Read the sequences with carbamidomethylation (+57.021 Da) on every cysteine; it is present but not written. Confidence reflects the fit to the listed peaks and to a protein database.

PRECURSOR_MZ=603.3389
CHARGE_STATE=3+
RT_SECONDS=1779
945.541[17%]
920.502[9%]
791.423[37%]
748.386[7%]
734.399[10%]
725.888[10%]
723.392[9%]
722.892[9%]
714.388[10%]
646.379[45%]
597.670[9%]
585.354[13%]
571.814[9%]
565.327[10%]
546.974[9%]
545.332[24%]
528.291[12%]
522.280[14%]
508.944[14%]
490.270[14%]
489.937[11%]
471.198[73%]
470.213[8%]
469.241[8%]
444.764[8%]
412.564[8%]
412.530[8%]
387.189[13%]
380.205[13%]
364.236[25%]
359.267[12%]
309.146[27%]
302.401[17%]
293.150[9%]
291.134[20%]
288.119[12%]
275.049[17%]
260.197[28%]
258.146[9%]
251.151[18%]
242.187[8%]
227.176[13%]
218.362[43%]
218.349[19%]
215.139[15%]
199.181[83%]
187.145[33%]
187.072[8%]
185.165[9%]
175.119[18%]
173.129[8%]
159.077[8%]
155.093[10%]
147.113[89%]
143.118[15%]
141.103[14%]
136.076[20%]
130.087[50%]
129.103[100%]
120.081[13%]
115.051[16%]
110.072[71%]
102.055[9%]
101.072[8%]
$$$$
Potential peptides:
#1 ILHK[GG]EQGK[GG]TGEVIK (confidence 0.75)
Peak annotations: immonium Q at 101.07, immonium E at 102.06, immonium H at 110.07, y1-H2O at 129.10, y1-NH3 at 130.09, y1 at 147.11, internal TG at 159.08, internal GE at 187.07, a2 at 199.18, b2 at 227.18, y2-H2O at 242.19, internal LH at 251.15, y2 at 260.20, internal TGE at 288.12, y3 at 359.27, b3 at 364.24, internal HK[GG] at 380.21, internal TGEV at 387.19, y7^2+ at 444.76, y9-H2O^2+ at 528.29, y5 at 545.33, precursor-NH3^3+ at 597.67, y6 at 646.38, y11-NH3^2+ at 714.39, y11^2+ at 722.89, y11^2+ isotope at 723.39, y12^2+ at 791.42, b7 at 920.50, y8 at 945.54

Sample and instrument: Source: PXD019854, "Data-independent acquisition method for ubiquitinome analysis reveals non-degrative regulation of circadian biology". The material is from Homo sapiens. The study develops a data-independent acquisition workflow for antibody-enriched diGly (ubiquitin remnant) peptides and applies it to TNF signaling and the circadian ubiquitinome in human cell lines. Sample conditions: strain: U2OS; material: cells; treatment: MG132 (proteasome inhibitor); dose: 10 µM; time: 4 h; medium: DMEM with 10% fetal bovine serum; extract: diGly (K-ε-GG) antibody enrichment; fraction: pool P1. The proteins were cleaved with trypsin. Measured on Q Exactive (HCD).